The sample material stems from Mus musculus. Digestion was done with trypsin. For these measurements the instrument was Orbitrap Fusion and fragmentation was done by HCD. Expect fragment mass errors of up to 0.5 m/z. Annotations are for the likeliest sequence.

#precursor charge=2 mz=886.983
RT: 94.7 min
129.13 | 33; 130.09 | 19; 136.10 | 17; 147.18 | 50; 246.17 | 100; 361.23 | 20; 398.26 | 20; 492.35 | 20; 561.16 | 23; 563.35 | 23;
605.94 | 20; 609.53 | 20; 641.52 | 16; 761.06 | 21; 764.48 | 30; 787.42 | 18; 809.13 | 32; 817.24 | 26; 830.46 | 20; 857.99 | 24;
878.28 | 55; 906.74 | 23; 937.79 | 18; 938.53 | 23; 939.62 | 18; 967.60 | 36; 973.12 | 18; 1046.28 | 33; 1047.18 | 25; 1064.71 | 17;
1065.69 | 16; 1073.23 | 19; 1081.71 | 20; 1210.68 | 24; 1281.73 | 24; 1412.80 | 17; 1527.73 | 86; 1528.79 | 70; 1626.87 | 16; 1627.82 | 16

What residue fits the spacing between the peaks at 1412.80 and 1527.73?
Measured gap 114.93 versus residue mass 115.03: a match to aspartate (D).

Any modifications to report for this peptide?
No reportable modification.

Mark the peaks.
| m/z | ion |
|---|---|
| 147.18 | y1 |
| 246.17 | y2 |
| 361.23 | y3 |
| 492.35 | y4 |
| 563.35 | y5 |
| 809.13 | y14^2+ |
| 967.60 | b9 |
| 1081.71 | b10 |
| 1210.68 | b11 |
| 605.94 | b11^2+ |
| 1281.73 | b12 |
| 641.52 | b12^2+ |
| 1412.80 | b13 |
| 1527.73 | b14 |
| 764.48 | b14^2+ |
| 1626.87 | b15 |
| 609.53 | b6-NH3 |
| 1064.71 | b10-NH3 |
| 129.13 | a2 |
| 878.28 | precursor-H2O^2+ |
| 1528.79 | b14 13C |
| 1627.82 | b15 13C |

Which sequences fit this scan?
GVSILRDLINEAMDVK, probability 99%